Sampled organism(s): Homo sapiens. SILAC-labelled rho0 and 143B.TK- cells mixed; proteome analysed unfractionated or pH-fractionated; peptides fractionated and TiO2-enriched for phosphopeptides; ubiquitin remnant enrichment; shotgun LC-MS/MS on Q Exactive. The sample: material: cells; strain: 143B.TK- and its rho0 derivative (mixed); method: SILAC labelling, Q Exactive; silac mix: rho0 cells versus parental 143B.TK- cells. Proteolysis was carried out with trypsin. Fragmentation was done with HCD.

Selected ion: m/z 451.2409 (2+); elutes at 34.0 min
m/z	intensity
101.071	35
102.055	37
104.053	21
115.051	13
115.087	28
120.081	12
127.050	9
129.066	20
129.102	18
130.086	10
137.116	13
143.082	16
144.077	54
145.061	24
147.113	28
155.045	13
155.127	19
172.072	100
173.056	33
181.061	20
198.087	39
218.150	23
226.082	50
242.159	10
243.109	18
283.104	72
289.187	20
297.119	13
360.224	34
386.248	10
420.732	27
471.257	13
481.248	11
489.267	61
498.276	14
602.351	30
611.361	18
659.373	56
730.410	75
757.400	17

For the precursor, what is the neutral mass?
900.467 Da = 2 × (m/z − 1.00728).

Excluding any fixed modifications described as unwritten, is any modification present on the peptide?
Yes. Present: carbamylation on the N-terminus.

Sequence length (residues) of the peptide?
9 residues.

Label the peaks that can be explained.
  147.113 y1 +K
  218.150 y2 +A
  289.187 y3 +A
  360.224 y4 +A
  489.267 y5 +E
  602.351 y6 +L
  659.373 y7 +G
  730.410 y8 +A
  172.072 b1 +(+43.01)-Q
  243.109 b2 +A
  129.102 y1-H2O
  130.086 y1-NH3
  471.257 y5-H2O
  226.082 b2-NH3
  283.104 b3-NH3
  144.077 a1
  115.087 int. AA-CO
  129.066 int. AG
  143.082 int. AA
  101.071 imm(Q)
  102.055 imm(E)

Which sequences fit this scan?
(+43.01)-QAGLEAAAK
Posterior probability: 99%

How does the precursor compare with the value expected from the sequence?
Calculated m/z 451.2405 implies an error of +0.8 ppm.

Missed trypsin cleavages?
Missed cleavages: none.

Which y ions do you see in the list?
y1, y2, y3, y4, y5, y6, y7 and y8.